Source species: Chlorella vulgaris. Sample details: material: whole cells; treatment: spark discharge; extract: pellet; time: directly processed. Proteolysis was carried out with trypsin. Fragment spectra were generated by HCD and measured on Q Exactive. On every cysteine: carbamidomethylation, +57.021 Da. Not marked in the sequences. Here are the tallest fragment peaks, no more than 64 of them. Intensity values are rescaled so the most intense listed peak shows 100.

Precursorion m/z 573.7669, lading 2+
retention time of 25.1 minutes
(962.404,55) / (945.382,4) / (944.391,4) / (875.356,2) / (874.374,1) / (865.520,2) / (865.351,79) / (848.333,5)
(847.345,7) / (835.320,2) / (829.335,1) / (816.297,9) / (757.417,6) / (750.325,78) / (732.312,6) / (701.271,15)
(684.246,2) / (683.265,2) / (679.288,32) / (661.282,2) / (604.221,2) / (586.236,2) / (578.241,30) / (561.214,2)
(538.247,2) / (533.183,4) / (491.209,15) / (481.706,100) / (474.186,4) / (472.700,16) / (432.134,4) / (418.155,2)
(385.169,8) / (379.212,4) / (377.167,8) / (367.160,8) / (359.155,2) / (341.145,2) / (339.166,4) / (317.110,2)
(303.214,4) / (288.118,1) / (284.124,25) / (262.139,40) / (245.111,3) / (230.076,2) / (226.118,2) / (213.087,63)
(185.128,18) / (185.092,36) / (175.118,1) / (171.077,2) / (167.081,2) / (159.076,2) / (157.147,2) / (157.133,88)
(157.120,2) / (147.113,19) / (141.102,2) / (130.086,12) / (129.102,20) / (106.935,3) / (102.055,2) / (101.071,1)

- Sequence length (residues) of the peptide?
  Length: 11 residues.

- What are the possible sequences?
  ALPDATSNDDK
Estimated probability: 0.99

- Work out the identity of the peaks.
  - 129.10: y1-H2O+
- 130.09: y1-NH3+
- 147.11: y1+
- 157.13: a2+
- 185.09: internal PD-CO
- 185.13: b2+
- 213.09: internal PD
- 230.08: internal ND
- 245.11: y2-NH3+
- 262.14: y2+
- 284.12: internal PDA
- 288.12: internal DAT
- 317.11: internal SND
- 359.16: y3-H2O+
- 377.17: y3+
- 385.17: internal PDAT
- 418.16: internal TSND
- 432.13: internal SNDD
- 472.70: y9-H2O++
- 474.19: y4-NH3+
- 481.71: y9++
- 491.21: y4+
- 538.25: y10++
- 561.21: y5-NH3+
- 578.24: y5+
- 661.28: y6-H2O+
- 679.29: y6+
- 732.31: y7-H2O+
- 750.33: y7+
- 847.35: y8-H2O+
- 848.33: y8-NH3+
- 865.35: y8+
- 944.39: y9-H2O+
- 945.38: y9-NH3+
- 962.40: y9+

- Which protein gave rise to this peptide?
  ACB domain-containing protein (D9Q98_006846, A0A9D4YU83), residues 16 to 26.

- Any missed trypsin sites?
  There are none.

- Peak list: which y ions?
  y1, y2, y3, y4, y5, y6, y7, y8, y9 and y10.

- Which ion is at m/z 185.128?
  m/z 185.128 is due to b2+, that is, the first 2 residues (AL), charge 1+.